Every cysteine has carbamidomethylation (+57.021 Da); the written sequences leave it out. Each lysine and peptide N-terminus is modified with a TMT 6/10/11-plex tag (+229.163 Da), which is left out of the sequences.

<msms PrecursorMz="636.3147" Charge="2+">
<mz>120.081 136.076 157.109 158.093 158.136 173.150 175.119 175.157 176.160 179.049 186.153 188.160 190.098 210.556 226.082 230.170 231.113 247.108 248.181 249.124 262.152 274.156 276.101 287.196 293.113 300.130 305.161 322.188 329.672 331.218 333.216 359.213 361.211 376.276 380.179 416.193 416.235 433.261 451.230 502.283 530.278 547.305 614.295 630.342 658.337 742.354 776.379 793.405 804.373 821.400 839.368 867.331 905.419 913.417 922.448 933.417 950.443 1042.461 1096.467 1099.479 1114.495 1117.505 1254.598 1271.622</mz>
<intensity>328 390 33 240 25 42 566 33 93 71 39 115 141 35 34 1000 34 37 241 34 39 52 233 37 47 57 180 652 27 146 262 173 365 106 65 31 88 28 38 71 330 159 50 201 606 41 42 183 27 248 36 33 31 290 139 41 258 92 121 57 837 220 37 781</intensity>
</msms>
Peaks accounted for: y1 = 175.119 | y2 = 322.188 | y3 = 451.230 | y4 = 614.295 | y5 = 742.354 | y7 = 913.417 | b1 = 359.213 | b2 = 416.235 | b3 = 530.278 | b4 = 658.337 | b5 = 821.400 | b6 = 950.443 | y1-H2O = 157.109 | y1-NH3 = 158.093 | y2-NH3 = 305.161 | y6-NH3 = 839.368 | b5-NH3 = 804.373 | b6-NH3 = 933.417 | a1 = 331.218 | a3 = 502.283 | a4 = 630.342 | a5 = 793.405 | a6 = 922.448 | precursor = 1271.622 | YE internal = 293.113 | GNQ internal = 300.130 | imm. F = 120.081 | imm. Y = 136.076 | tag ion = 230.170
Possible peptides:
- EGNQYEFR (firm)
Precursor mass error: +0.3 ppm
Explained intensity: 65%
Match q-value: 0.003
Peptide ends: one end was not made by the enzyme

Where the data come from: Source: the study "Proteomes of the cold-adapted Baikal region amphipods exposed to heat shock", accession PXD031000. Sample details: organism: Eulimnogammarus cyaneus; material: whole body; mixed conditions: heat shock (24.6 °C, 24 h), control 6 °C before and after exposition, pooled reference. Proteolysis: trypsin. The instrument in this experiment was Q Exactive. Processing: isotope clusters collapsed and converted to charge 1; other peaks left as measured.